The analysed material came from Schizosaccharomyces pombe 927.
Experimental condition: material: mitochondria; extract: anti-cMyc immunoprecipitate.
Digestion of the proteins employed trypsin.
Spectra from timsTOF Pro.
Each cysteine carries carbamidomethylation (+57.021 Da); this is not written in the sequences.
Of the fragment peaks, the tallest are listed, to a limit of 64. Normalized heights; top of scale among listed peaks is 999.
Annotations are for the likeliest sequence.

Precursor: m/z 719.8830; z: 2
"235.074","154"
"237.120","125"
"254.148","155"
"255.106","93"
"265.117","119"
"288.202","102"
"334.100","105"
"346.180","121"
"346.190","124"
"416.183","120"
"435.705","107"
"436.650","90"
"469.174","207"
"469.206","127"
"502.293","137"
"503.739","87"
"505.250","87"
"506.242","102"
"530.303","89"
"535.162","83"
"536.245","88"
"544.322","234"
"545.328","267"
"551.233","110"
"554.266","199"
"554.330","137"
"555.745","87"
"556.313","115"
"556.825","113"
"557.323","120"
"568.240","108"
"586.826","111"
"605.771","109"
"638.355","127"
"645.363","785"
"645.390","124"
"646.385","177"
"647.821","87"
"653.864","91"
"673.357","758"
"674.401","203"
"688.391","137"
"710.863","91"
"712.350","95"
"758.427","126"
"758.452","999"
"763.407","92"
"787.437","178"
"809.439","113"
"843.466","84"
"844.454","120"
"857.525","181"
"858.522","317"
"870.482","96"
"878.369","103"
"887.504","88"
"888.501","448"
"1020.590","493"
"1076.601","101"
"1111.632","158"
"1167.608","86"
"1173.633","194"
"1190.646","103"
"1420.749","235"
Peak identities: 346.180 = y3 +GNR | 544.322 = y5 +VV | 645.363 = y6 +T | 758.452 = y7 +L | 857.525 = y8 +V | 1020.590 = y9 +Y | 1167.608 = y10 +M[+15.9949] | 1190.646 = y11-CH4SO | 254.148 = b3-H2O | 469.174 = internal-ASM[+15.9949]Y
Assignment: IASM[+15.9949]YVLTVVGNR
Confidence: 0.90
Other possibilities: none in contention
Molecular formula: C63H107N17O19S
Precursor mass error: -9.4 ppm
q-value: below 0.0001
Protein's organism: Schizosaccharomyces pombe
Neutral mass: 1437.751 Da